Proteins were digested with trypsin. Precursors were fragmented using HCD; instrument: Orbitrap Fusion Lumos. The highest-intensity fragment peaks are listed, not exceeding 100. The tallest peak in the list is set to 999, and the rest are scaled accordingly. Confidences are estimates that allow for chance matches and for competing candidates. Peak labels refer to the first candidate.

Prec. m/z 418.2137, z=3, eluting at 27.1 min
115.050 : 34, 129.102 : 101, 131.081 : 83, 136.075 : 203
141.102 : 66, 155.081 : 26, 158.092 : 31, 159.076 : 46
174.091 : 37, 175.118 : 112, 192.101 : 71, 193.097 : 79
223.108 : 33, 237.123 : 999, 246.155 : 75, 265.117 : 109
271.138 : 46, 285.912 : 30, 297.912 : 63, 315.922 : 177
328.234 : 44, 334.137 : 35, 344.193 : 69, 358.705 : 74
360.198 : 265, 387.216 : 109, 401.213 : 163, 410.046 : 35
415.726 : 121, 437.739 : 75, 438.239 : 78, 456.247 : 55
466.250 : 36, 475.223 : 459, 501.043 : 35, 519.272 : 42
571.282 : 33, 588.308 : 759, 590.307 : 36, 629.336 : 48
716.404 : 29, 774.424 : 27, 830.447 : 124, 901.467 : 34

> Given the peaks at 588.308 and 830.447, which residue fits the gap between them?
It works out to 242.139, which fits lysine (K) with a diglycine remnant of ubiquitin (residue mass 242.138).

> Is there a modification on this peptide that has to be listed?
Yes, it bears a diglycine remnant of ubiquitin on K5.

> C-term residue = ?
R (arginine).

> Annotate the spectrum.
y1+ +R: 175.118
y2+ +A: 246.155
y3+ +N: 360.198
y4+ +D: 475.223
y5+ +L: 588.308
y6+ +K(+114.04): 830.447
y6++: 415.726
b2+ +TY: 265.117
y1-NH3+: 158.092
y5-NH3+: 571.282
b3-H2O+: 334.137
a2+: 237.123
internal SA-CO: 131.081
internal SA: 159.076
internal SAK(+114.04): 401.213
imm(Y): 136.075

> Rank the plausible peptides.
TYSAK(+114.04)LDNAR, secure, 99%

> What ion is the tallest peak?
m/z 237.123 = a2+; the first 2 residues (TY), charge 1+, minus CO.